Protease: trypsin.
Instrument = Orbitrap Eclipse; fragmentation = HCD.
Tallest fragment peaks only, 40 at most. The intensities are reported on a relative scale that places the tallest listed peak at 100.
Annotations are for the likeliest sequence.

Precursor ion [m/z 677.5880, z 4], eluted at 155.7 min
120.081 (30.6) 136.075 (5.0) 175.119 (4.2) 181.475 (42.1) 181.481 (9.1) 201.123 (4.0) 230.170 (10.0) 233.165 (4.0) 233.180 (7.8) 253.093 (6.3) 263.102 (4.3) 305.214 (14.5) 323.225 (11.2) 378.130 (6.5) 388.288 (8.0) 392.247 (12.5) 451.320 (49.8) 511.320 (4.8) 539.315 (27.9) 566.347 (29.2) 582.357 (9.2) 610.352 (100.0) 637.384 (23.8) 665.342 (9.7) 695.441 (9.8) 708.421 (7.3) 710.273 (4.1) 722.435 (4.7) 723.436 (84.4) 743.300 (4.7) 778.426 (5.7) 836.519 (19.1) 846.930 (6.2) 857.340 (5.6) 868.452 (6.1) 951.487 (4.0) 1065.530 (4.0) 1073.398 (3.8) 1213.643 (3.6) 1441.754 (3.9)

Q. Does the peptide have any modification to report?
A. Yes, it bears a TMTpro tag on the N-terminus, oxidation on M13, carbamidomethylation on C14 and a TMTpro tag on K18.

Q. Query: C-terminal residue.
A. It is lysine (K).

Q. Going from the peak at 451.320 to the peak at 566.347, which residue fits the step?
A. The residue matching the gap of 115.027 is aspartate (D), residue mass 115.027.

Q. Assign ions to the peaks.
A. y1 (451.32) | y2 (566.35) | y3 (637.38) | y4 (708.42) | y5 (868.45) | b1 (392.25) | b2 (539.32) | b3 (610.35) | b4 (723.44) | b5 (836.52) | b8 (1213.64) | b10 (1441.75) | b12++ (846.93) | y6-CH4SO (951.49) | y7-CH4SO (1065.53) | a2 (511.32) | a3 (582.36) | a4 (695.44) | DH internal (253.09) | FD internal (263.10) | FDD internal (378.13) | immonium F (120.08) | tag ion (305.21)

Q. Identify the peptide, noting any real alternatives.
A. [TMTpro]-SFALLFDDIDHNM[Oxidation]C[Carbamidomethyl]AADK[TMTpro] (prob. 99%)